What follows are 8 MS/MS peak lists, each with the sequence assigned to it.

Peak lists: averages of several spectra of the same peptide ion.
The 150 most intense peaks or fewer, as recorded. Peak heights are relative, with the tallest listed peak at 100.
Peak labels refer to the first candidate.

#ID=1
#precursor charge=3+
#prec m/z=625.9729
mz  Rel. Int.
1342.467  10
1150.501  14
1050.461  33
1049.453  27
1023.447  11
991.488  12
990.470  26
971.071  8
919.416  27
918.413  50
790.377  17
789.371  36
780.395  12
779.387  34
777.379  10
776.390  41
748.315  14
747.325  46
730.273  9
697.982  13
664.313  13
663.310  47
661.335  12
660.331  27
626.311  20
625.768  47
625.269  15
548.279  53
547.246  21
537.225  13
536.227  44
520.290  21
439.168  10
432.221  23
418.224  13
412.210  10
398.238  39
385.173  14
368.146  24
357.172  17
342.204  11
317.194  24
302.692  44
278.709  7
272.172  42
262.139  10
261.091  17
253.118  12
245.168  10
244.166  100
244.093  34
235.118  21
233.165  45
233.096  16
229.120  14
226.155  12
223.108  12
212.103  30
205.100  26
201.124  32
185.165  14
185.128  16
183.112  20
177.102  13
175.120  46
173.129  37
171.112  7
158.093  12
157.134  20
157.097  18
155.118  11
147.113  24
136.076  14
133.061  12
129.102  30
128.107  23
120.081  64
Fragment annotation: {"175.120": "y1 +R", "548.279": "y6", "663.310": "y7 +D", "776.390": "y8 +L", "185.128": "b2 +AI", "398.238": "b4 +VN", "158.093": "y1-NH3", "157.134": "a2", "664.313": "y7+i"}
Best match: AIVNNDGDSTILDGGTGTR (confidence 90%)

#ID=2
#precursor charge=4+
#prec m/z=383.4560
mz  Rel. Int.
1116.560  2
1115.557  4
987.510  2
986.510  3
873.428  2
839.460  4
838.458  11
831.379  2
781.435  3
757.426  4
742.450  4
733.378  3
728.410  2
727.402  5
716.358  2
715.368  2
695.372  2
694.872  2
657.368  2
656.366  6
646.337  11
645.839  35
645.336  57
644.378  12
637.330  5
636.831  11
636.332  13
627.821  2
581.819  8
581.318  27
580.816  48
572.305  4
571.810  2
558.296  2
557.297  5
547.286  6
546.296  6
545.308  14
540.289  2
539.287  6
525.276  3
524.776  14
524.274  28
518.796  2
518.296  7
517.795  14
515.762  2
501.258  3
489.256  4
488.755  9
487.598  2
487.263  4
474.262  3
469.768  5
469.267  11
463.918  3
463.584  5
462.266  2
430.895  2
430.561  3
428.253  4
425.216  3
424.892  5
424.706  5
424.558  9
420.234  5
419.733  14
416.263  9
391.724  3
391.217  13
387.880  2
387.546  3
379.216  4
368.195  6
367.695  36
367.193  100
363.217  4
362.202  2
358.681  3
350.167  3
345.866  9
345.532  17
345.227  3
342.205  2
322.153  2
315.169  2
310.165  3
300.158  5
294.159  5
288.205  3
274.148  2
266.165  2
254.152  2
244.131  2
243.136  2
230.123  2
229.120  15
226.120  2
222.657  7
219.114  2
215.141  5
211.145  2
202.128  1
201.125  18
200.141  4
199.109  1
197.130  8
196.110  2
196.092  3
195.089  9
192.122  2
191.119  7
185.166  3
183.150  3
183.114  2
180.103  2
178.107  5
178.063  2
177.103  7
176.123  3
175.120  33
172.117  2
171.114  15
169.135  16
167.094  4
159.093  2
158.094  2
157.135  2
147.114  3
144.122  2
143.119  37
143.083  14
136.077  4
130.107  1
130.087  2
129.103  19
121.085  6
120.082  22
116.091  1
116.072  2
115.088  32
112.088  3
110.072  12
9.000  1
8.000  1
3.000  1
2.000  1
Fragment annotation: {"175.120": "y1 +R", "733.378": "y5", "367.193": "y5(2+)", "424.706": "y6(2+) +D", "488.755": "y7(2+) +K", "524.274": "y8(2+) +A", "580.816": "y9(2+) +L", "387.546": "y9(3+)", "645.336": "y10(2+) +E", "430.561": "y10(3+)", "694.872": "y11(2+) +V", "463.584": "y11(3+)", "487.263": "y12(3+) +A", "143.083": "b2 +AA", "158.094": "y1-NH3", "715.368": "y5-H2O", "716.358": "y5-NH3", "358.681": "y5-NH3(2+)", "831.379": "y6-NH3", "515.762": "y8-NH3(2+)", "571.810": "y9-H2O(2+)", "572.305": "y9-NH3(2+)", "636.332": "y10-H2O(2+)", "115.088": "a2", "143.119": "internal-AV-CO", "171.114": "internal-AV", "200.141": "internal-AK", "201.125": "internal-VE-CO", "215.141": "internal-EL-CO", "229.120": "internal-VE", "243.136": "internal-EL", "244.131": "internal-KD", "300.158": "internal-AVE", "315.169": "internal-AKD", "342.205": "internal-VEL", "428.253": "internal-LAKD", "112.088": "R-NH3 immonium", "159.093": "W immonium", "116.091": "a2+i", "144.122": "internal-AV-CO+i", "172.117": "internal-AV+i", "176.123": "y1+i", "202.128": "internal-VE-CO+i", "230.123": "internal-VE+i", "367.695": "y5(2+)+i", "368.195": "y5(2+)+2i", "387.880": "y9(3+)+i", "430.895": "y10(3+)+i", "463.918": "y11(3+)+i", "487.598": "y12(3+)+i", "489.256": "y7(2+)+i", "524.776": "y8(2+)+i", "525.276": "y8(2+)+2i", "581.318": "y9(2+)+i", "581.819": "y9(2+)+2i", "636.831": "y10-H2O(2+)+i", "637.330": "y10-H2O(2+)+2i", "645.839": "y10(2+)+i", "646.337": "y10(2+)+2i", "695.372": "y11(2+)+i"}
Best match: AAVELAKDWRTDR (confidence 99%)

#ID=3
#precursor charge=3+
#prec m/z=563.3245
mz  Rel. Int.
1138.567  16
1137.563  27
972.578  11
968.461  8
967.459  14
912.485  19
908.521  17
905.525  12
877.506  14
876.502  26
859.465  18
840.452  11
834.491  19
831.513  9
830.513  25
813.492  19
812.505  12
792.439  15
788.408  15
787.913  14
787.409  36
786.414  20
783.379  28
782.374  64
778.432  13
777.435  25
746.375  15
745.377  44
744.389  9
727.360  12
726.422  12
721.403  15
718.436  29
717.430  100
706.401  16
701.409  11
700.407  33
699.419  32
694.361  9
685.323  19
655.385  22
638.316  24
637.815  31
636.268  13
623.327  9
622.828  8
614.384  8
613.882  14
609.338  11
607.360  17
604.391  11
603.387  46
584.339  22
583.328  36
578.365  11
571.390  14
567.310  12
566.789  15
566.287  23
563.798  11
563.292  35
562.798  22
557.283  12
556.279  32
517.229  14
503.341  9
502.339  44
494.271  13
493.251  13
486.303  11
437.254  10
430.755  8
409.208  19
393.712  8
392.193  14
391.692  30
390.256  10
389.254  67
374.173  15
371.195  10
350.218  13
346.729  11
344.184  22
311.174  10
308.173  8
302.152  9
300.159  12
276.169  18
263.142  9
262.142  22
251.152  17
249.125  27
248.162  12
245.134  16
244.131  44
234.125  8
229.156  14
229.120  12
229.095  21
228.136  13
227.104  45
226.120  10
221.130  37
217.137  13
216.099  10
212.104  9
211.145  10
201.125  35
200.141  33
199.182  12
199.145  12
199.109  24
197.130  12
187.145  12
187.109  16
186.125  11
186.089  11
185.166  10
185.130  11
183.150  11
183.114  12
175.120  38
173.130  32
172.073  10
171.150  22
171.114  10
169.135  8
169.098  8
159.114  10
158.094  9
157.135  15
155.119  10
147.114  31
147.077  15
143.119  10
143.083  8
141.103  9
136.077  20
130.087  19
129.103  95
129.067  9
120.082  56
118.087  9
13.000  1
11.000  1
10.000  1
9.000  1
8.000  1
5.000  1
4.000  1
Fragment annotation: {"175.120": "y1 +R", "276.169": "y2 +T", "389.254": "y3 +L", "502.339": "y4 +I", "603.387": "y5 +T", "717.430": "y6 +N", "830.513": "y7 +L", "200.141": "b2 +AK", "745.377": "b7", "158.094": "y1-NH3", "186.125": "y3-H2O(2+)", "699.419": "y6-H2O", "700.407": "y6-NH3", "350.218": "y6-H2O(2+)", "812.505": "y7-H2O", "813.492": "y7-NH3", "183.114": "b2-NH3", "311.174": "b3-H2O", "300.159": "b6-NH3(2+)", "727.360": "b7-H2O", "840.452": "b8-H2O", "390.256": "y3+i", "503.341": "y4+i", "604.391": "y5+i", "701.409": "y6-NH3+i", "718.436": "y6+i", "746.375": "b7+i", "831.513": "y7+i"}
Best match: AKEISSELLNTILTR (confidence 99%)

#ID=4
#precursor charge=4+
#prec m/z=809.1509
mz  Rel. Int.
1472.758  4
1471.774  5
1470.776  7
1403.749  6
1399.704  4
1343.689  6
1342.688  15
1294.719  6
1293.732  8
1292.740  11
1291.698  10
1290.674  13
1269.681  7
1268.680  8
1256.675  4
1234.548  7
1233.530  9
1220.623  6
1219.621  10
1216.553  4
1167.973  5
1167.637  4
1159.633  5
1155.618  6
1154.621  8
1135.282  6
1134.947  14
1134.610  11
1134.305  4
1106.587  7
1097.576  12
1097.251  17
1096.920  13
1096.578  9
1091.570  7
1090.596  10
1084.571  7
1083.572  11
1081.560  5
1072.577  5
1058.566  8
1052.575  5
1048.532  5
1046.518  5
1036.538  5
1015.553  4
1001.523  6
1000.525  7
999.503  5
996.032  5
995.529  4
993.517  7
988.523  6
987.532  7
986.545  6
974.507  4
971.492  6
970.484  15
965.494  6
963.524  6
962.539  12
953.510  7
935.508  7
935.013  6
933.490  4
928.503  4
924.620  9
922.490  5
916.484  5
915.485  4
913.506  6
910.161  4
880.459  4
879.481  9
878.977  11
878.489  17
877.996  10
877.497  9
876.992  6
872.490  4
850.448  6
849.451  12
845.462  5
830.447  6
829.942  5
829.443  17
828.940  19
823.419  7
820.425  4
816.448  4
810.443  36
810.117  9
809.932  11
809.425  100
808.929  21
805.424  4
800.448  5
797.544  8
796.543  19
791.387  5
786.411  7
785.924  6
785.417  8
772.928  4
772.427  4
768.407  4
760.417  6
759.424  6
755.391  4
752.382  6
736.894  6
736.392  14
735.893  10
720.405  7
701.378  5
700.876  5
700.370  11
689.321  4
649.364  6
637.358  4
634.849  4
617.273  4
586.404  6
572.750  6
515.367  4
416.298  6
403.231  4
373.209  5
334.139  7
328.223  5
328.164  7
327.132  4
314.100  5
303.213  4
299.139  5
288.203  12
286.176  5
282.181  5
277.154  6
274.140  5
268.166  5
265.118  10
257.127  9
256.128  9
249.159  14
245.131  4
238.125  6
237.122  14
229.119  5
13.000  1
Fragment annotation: {"303.213": "y2 +KR", "416.298": "y3 +L", "515.367": "y4 +V", "586.404": "y5 +A", "796.543": "y7 +PI", "924.620": "y8 +Q", "1154.621": "y10 +DD", "1268.680": "y11 +N", "634.849": "y11(2+)", "1399.704": "y12 +M", "700.370": "y12(2+)", "1470.776": "y13 +A", "735.893": "y13(2+)", "785.417": "y14(2+) +V", "828.940": "y15(2+) +S", "878.489": "y16(2+) +V", "935.013": "y17(2+) +L", "1000.525": "y18(2+) +M", "791.387": "y22(3+)", "1234.548": "b13", "286.176": "y2-NH3", "820.425": "y15-NH3(2+)", "1216.553": "b13-H2O", "282.181": "internal-PIA", "334.139": "internal-N[+0.9840]AF", "700.876": "y12(2+)+i", "701.378": "y12(2+)+2i", "736.392": "y13(2+)+i", "736.894": "y13(2+)+2i", "785.924": "y14(2+)+i", "797.544": "y7+i", "829.443": "y15(2+)+i", "829.942": "y15(2+)+2i", "830.447": "y15(2+)+3i", "878.977": "y16(2+)+i", "879.481": "y16(2+)+2i", "935.508": "y17(2+)+i", "1155.618": "y10+i", "1269.681": "y11+i", "1471.774": "y13+i", "1472.758": "y13+2i"}
Best match: AAN[+0.9840]AFDVDGETAAMLVSVAMNDDQPIAVLKR (confidence 99%)

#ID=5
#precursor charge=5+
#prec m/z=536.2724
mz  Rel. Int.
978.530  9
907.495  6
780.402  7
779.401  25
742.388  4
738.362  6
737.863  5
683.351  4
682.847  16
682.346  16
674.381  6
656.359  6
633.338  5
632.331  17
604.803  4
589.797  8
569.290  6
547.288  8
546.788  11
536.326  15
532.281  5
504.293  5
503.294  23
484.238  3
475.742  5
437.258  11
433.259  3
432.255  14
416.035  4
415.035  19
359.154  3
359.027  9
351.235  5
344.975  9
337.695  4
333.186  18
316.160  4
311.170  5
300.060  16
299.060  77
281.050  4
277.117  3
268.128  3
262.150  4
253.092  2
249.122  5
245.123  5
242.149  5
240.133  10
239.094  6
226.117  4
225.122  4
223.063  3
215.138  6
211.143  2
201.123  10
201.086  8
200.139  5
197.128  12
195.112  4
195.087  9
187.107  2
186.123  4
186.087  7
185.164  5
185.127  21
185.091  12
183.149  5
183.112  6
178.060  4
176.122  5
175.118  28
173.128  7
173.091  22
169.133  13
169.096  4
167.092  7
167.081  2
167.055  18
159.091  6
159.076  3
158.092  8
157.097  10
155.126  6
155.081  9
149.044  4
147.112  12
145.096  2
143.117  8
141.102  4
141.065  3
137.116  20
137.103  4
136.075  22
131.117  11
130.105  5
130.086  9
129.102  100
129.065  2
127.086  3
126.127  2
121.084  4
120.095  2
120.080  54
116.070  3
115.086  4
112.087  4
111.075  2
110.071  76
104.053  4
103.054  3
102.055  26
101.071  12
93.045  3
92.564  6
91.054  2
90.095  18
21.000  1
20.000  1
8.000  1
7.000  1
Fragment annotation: {"175.118": "y1 +R", "262.150": "y2 +S", "333.186": "y3 +A", "432.255": "y4 +V", "503.294": "y5 +A", "632.331": "y6 +E", "779.401": "y7 +F", "907.495": "y8 +K", "978.530": "y9 +A", "201.086": "b2 +AE", "158.092": "y1-NH3", "245.123": "y2-NH3", "316.160": "y3-NH3", "311.170": "b3-H2O", "173.091": "a2", "242.149": "internal-AVA", "102.055": "E immonium", "110.071": "H immonium", "112.087": "R-NH3 immonium", "120.080": "F immonium", "111.075": "H immonium+i", "121.084": "F immonium+i", "176.122": "y1+i", "433.259": "y4+i", "504.293": "y5+i", "633.338": "y6+i", "780.402": "y7+i"}
Best match: AEKSPVNHNVDHEEIAKFEAVASR (confidence 90%)

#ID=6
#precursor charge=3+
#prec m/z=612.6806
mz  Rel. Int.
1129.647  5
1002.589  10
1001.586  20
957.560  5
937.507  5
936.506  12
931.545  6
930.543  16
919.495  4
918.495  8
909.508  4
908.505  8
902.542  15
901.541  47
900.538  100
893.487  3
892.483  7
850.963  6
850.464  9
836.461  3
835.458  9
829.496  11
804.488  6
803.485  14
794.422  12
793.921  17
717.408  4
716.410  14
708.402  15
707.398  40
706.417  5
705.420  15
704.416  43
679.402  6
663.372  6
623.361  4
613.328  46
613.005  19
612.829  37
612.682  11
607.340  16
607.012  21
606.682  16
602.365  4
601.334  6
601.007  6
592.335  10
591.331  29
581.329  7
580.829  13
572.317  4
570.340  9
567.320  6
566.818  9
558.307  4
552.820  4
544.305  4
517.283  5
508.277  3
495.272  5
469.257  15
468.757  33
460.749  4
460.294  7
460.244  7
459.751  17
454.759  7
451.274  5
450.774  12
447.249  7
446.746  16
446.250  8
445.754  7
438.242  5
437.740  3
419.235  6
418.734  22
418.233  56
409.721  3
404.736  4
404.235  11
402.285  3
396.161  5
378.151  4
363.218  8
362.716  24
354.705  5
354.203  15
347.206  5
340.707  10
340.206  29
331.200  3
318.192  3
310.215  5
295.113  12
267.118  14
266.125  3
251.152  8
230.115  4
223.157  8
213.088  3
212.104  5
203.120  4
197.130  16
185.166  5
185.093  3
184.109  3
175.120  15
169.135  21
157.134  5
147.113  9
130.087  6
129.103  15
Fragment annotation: {"175.120": "y1 +R", "347.206": "y3 +TA", "460.294": "y4 +L", "591.331": "y5 +M", "704.416": "y6 +I", "803.485": "y7 +V", "900.538": "y8 +P", "450.774": "y8(2+)", "1001.586": "y9 +T", "1129.647": "y10 +Q", "570.340": "b5", "707.398": "b6 +H", "354.203": "b6(2+)", "835.458": "b7 +Q", "418.233": "b7(2+)", "936.506": "b8 +T", "468.757": "b8(2+)", "517.283": "b9(2+) +P", "566.818": "b10(2+) +V", "623.361": "b11(2+) +I", "409.721": "b7-NH3(2+)", "918.495": "b8-H2O", "459.751": "b8-H2O(2+)", "460.244": "b8-NH3(2+)", "508.277": "b9-H2O(2+)", "558.307": "b10-NH3(2+)", "157.134": "a2", "679.402": "a6", "908.505": "a8", "606.682": "precursor-H2O(3+)", "607.012": "precursor-NH3(3+)", "612.682": "precursor(3+)", "169.135": "internal-PV-CO", "197.130": "internal-PV", "212.104": "internal-QT-H2O", "230.115": "internal-QT", "266.125": "internal-HQ", "310.215": "internal-PVI", "354.705": "b6(2+)+i", "418.734": "b7(2+)+i", "419.235": "b7(2+)+2i", "451.274": "y8(2+)+i", "460.749": "b8-NH3(2+)+i", "469.257": "b8(2+)+i", "567.320": "b10(2+)+i", "592.335": "y5+i", "607.340": "precursor-NH3(3+)+i", "705.420": "y6+i", "706.417": "y6+2i", "708.402": "b6+i", "804.488": "y7+i", "836.461": "b7+i", "901.541": "y8+i", "902.542": "y8+2i", "909.508": "a8+i", "919.495": "b8-H2O+i", "937.507": "b8+i", "1002.589": "y9+i"}
Best match: ALRQTHQTPVIMLTAR (confidence 99%)

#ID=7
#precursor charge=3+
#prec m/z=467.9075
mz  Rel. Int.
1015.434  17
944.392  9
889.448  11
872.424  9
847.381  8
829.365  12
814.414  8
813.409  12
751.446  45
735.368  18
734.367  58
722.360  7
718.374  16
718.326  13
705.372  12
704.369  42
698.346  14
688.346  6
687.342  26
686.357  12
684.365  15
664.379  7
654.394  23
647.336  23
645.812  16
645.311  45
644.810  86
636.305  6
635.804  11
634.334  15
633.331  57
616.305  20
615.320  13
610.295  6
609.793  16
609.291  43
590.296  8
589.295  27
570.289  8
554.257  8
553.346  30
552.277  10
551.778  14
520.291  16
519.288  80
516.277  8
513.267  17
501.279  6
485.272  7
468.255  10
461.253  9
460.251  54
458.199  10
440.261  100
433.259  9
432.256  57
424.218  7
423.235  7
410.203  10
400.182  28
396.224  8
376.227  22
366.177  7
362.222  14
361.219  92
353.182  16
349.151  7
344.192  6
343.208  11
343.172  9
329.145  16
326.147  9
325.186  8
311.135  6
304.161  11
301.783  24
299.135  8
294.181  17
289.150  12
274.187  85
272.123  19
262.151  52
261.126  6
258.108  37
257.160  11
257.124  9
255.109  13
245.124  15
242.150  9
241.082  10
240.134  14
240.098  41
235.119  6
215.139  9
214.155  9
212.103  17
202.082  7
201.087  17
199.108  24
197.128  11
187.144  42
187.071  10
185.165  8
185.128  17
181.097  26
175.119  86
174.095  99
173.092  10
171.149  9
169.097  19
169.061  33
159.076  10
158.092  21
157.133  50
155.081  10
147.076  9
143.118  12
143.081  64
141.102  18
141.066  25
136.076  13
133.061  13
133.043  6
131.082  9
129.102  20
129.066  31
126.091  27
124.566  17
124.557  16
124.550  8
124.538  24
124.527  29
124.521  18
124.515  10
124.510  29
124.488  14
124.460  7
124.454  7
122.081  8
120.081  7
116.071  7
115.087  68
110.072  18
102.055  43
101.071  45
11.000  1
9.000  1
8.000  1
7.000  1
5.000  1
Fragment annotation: {"175.119": "y1 +R", "262.151": "y2 +S", "361.219": "y3 +V", "432.256": "y4 +A", "519.288": "y5 +S", "633.331": "y6 +N", "704.369": "y7 +A", "889.448": "y9 +GQ", "143.081": "b2 +AA", "272.123": "b3 +E", "400.182": "b4 +Q", "513.267": "b5 +L", "570.289": "b6 +G", "698.346": "b7 +Q", "158.092": "y1-NH3", "245.124": "y2-NH3", "343.208": "y3-H2O", "344.192": "y3-NH3", "501.279": "y5-H2O", "615.320": "y6-H2O", "616.305": "y6-NH3", "686.357": "y7-H2O", "687.342": "y7-NH3", "872.424": "y9-NH3", "115.087": "a2", "485.272": "a5", "257.124": "internal-GQA", "311.135": "internal-AEQ-H2O", "329.145": "internal-AEQ", "101.071": "Q immonium", "102.055": "E immonium", "362.222": "y3+i", "433.259": "y4+i", "520.291": "y5+i", "634.334": "y6+i", "688.346": "y7-NH3+i", "705.372": "y7+i"}
Best match: AAEQLGQANSAVSR (confidence 99%)

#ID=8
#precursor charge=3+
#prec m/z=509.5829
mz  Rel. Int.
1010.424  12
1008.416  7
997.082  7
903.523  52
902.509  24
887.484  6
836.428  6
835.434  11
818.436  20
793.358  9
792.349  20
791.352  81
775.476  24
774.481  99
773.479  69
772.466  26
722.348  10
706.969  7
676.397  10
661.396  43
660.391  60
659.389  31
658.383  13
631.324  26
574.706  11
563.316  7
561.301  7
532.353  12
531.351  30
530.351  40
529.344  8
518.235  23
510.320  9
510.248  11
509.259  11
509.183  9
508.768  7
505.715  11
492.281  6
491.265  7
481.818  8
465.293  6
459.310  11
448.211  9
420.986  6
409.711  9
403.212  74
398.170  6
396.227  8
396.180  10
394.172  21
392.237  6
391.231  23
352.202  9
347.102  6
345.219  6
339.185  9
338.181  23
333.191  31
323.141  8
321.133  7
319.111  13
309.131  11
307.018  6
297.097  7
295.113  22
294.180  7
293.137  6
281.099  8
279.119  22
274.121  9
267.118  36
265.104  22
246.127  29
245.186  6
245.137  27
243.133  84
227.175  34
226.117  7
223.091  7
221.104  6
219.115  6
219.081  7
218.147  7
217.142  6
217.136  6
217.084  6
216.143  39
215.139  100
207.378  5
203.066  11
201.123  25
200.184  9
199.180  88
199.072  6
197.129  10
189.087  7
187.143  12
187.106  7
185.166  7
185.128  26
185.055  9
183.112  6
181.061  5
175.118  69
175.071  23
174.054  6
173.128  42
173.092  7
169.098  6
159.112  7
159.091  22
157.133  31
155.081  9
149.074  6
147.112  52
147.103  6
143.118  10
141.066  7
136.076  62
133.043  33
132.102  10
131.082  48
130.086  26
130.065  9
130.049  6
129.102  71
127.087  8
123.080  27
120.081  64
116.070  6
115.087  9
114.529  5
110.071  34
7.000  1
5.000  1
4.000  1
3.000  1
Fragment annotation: {"147.112": "y1 +K", "294.180": "y2 +F", "391.231": "y3 +P", "492.281": "y4 +T", "563.316": "y5 +A", "676.397": "y6 +L", "219.081": "b2 +AM[+15.9949]", "129.102": "y1-H2O", "130.086": "y1-NH3", "658.383": "y6-H2O", "818.436": "y7-H2O", "409.711": "y7-H2O(2+)", "155.081": "b2-CH4SO", "226.117": "b3-CH4SO", "120.081": "F immonium", "133.043": "C(cam) immonium", "392.237": "y3+i"}
Best match: AM[+15.9949]ASGVSAC[+57.0215]LATPFK (confidence 90%)

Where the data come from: The sample under study is from Escherichia coli. How were the ions fragmented? By HCD.